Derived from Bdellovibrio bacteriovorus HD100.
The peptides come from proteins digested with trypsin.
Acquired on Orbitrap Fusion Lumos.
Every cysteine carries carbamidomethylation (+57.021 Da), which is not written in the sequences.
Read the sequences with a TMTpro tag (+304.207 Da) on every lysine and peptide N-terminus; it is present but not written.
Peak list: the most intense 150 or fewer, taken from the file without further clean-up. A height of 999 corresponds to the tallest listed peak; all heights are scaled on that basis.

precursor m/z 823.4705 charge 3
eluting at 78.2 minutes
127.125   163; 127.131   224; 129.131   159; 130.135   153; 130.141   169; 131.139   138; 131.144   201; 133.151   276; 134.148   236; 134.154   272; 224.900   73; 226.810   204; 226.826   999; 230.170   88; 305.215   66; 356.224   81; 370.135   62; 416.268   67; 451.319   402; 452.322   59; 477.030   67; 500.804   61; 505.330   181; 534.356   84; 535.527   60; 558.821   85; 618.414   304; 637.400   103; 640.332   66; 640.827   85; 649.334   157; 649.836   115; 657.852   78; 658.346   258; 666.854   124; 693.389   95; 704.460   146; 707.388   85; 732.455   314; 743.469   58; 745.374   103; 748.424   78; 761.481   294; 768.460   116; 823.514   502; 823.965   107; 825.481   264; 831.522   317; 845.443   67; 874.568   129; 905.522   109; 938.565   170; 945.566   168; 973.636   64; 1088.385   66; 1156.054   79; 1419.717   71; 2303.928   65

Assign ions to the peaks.
y(1) (451.319) | y(3)++ (356.224) | y(4) (768.460) | y(5) (825.481) | y(6) (938.565) | b(2) (505.330) | b(3) (618.414) | b(4) (732.455) | b(5) (831.522) | b(6) (945.566) | y(2)-CH4SO (534.356) | y(5)-CH4SO (761.481) | y(6)-CH4SO (874.568) | y(7)-CH4SO (973.636) | a(4) (704.460) | whole tag (305.215) | tag reporter (127.125) | tag reporter (127.131) | tag reporter (129.131) | tag reporter (130.135) | tag reporter (130.141) | tag reporter (131.139) | tag reporter (131.144) | tag reporter (133.151) | tag reporter (134.148) | tag reporter (134.154) | y(1) M+1 (452.322)

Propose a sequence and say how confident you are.
TVINVNNGDTVVLGGLM[Oxidation]K - 99%